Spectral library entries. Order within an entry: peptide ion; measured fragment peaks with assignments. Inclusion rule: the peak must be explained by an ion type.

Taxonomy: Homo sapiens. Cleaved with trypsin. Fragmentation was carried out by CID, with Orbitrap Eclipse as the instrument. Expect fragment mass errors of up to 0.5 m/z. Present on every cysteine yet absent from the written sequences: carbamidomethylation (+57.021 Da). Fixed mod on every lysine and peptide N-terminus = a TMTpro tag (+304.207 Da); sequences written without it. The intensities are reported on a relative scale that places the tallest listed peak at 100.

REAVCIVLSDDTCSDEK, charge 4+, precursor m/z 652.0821
451.44	100	y(1)
452.42	19	y(1) isotope
471.78	14	y(5)++
562.36	10	a(2) or y(2)-H2O
567.30	83	b(7)++
580.44	42	y(2)
581.45	13	y(2) isotope
623.74	90	b(8)++
666.90	10	b(9)++
695.45	24	y(3)
781.96	17	b(11)++
782.57	47	y(4)
832.77	66	b(12)++
912.76	42	b(13)++
956.35	21	b(14)++
1013.82	10	b(15)++
Probability: 0.99